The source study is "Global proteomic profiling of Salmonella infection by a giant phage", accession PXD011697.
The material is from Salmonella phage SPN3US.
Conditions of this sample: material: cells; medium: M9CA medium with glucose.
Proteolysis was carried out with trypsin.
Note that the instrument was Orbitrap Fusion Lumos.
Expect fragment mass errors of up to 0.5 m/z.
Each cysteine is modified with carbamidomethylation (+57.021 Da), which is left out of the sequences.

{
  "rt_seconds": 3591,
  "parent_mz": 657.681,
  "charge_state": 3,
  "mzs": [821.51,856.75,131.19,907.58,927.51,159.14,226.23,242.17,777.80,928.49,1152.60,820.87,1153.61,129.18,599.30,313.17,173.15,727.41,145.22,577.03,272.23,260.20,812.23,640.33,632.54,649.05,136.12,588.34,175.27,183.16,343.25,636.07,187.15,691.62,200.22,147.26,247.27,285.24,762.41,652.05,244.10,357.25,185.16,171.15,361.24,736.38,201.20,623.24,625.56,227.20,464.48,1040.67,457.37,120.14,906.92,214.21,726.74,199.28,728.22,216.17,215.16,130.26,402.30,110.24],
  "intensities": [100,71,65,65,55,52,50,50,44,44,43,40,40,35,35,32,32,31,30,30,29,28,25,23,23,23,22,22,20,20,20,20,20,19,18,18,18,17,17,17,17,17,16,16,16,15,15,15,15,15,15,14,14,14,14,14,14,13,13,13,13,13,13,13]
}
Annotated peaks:
ion	m/z
y1 +R	175.27
y2(2+) +N	145.22
y3 +L	402.30
y4 +W	588.34
y7 +PLE	927.51
y7(2+)	464.48
y9 +PK	1152.60
y9(2+)	577.03
y11(2+) +TQ	691.62
y13(2+) +TA	777.80
y14(2+) +S	820.87
y15(2+) +A	856.75
y16(2+) +T	906.92
b3 +SAT	260.20
y2-NH3	272.23
b3-H2O	242.17
b4-H2O	313.17
a2	131.19
prec-H2O(3+)	652.05
y9+i	1153.61
Hits: {"SATASTATQPKPLEWLNR": 0.99}
Modified residues: none
Backbone bonds with an ion: 11 of 17
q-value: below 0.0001
Order not shown by the fragments: S1-A2, T6-A7, T8-Q9, P10-K11, P12-E14